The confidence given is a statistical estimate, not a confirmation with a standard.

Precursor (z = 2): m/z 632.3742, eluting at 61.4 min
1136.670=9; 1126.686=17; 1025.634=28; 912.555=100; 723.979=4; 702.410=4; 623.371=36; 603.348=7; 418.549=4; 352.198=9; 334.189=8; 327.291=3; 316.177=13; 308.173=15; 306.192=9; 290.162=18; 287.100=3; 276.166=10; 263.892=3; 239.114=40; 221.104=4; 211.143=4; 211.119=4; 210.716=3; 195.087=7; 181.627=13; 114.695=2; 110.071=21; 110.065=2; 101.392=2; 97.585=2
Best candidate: HTIPLVVVETR - firm
Molecular formula: C57H98N16O16
Calculated monoisotopic mass: 1262.7347 Da
Precursor mass error: -0.7 ppm
Explained intensity: 72%
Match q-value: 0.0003
Fragment assignments:
1136.670=9 n/a; 1126.686=17 y10; 1025.634=28 y9; 912.555=100 y8; 723.979=4 n/a; 702.410=4 y6; 623.371=36 precursor-H2O^2; 603.348=7 y5; 418.549=4 n/a; 352.198=9 b3; 334.189=8 b3-H2O; 327.291=3 n/a; 316.177=13 n/a; 308.173=15 n/a; 306.192=9 n/a; 290.162=18 n/a; 287.100=3 n/a; 276.166=10 y2; 263.892=3 n/a; 239.114=40 b2; 221.104=4 b2-H2O; 211.143=4 internal IP; 211.119=4 a2; 210.716=3 n/a; 195.087=7 n/a; 181.627=13 n/a; 114.695=2 n/a; 110.071=21 Imm-H; 110.065=2 n/a; 101.392=2 n/a; 97.585=2 n/a

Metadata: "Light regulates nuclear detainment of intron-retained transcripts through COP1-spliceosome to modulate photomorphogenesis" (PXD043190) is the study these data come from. Sample species: Arabidopsis thaliana. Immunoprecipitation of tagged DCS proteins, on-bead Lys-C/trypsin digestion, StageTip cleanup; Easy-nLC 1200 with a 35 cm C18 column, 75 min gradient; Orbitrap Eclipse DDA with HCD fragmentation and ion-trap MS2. Enzyme used for proteolysis: trypsin. Fragmentation technique: HCD.